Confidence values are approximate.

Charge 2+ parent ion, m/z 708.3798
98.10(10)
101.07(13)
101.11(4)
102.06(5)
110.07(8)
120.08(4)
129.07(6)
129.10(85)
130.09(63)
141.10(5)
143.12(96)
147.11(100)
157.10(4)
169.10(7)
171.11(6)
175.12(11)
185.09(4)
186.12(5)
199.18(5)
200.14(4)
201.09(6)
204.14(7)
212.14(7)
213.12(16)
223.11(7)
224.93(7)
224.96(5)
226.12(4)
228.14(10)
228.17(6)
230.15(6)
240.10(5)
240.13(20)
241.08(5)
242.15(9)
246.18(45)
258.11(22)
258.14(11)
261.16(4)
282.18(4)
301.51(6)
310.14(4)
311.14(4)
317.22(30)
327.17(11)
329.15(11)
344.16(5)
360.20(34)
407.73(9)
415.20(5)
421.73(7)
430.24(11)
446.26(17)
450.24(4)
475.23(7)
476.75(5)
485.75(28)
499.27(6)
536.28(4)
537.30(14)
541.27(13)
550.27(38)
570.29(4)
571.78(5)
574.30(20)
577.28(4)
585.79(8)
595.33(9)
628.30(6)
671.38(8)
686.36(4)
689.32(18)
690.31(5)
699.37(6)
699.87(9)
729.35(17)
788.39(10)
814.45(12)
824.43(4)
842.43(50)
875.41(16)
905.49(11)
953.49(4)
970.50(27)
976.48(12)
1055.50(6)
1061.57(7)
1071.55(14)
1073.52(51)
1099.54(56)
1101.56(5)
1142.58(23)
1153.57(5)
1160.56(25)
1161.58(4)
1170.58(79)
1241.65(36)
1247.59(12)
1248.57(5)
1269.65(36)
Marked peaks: 147.11 = y_1 | 246.18 = y_2 | 317.22 = y_3 | 446.26 = y_4 | 537.30 = y_9^2+ | 129.07 = b_2 | 228.14 = b_3 | 499.27 = b_5 | 628.30 = b_6 | 729.35 = b_7 | 842.43 = b_8 | 421.73 = b_8^2+ | 970.50 = b_9 | 485.75 = b_9^2+ | 1099.54 = b_10 | 550.27 = b_10^2+ | 1170.58 = b_11 | 585.79 = b_11^2+ | 1269.65 = b_12 | 129.10 = y_1-H2O | 130.09 = y_1-NH3 | 228.17 = y_2-H2O | 824.43 = b_8-H2O | 476.75 = b_9-H2O^2+ | 541.27 = b_10-H2O^2+ | 577.28 = b_11-NH3^2+ | 101.07 = a_2 | 200.14 = a_3 | 814.45 = a_8 | 1071.55 = a_10 | 1142.58 = a_11 | 1241.65 = a_12 | 699.37 = precursor-H2O^2+ | 699.87 = precursor-NH3^2+ | 143.12 = internal AV-CO | 157.10 = internal GV | 171.11 = internal AV | 201.09 = internal EA | 240.10 = internal QE-H2O | 242.15 = internal IQ | 258.11 = internal QE | 311.14 = internal QEA-H2O | 329.15 = internal QEA | 101.11 = immonium K | 102.06 = immonium E
Proposed peptide: AGVDRETIQEAVK (almost certain)
Mods: none; Calculated monoisotopic mass: 1414.7416 Da; Share of listed intensity explained: 67%; Backbone bonds with an ion: 11 of 12; Measured neutral mass: 1414.745 Da

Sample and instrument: Sample organism: Streptomyces peucetius subsp. caesius. The digesting enzyme was trypsin. The measurements used Q Exactive HF as the mass spectrometer and HCD for fragmentation.